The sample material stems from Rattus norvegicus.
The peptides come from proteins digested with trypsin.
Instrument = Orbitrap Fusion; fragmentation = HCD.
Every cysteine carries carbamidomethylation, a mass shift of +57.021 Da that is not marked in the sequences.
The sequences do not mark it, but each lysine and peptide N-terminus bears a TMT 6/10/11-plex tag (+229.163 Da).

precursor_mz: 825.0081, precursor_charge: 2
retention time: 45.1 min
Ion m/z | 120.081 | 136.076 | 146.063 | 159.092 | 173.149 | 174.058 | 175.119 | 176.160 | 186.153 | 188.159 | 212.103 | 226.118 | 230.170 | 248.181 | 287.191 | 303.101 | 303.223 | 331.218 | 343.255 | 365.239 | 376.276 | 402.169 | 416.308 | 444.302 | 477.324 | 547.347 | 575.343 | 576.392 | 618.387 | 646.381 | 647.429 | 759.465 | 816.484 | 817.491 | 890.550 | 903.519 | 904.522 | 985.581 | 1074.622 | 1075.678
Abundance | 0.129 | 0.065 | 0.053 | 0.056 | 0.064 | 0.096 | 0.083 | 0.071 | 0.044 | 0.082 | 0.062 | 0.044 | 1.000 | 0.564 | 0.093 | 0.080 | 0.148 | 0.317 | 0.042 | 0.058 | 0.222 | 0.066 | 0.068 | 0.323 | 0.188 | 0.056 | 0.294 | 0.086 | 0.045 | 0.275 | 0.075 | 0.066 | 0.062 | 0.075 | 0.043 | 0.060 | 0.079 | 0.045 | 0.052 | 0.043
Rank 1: TLMALGSVAVTK
Confidence: 0.99
Mass error: +1.1 ppm
Bonds covered: 11 of 11
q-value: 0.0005
Order not shown by the fragments: none
Peaks accounted for:
* 376.276 = y1+
* 477.324 = y2+
* 576.392 = y3+
* 647.429 = y4+
* 890.550 = y7+
* 331.218 = b1+
* 444.302 = b2+
* 575.343 = b3+
* 646.381 = b4+
* 759.465 = b5+
* 816.484 = b6+
* 903.519 = b7+
* 303.223 = a1+
* 416.308 = a2+
* 547.347 = a3+
* 618.387 = a4+
* 230.170 = cleaved tag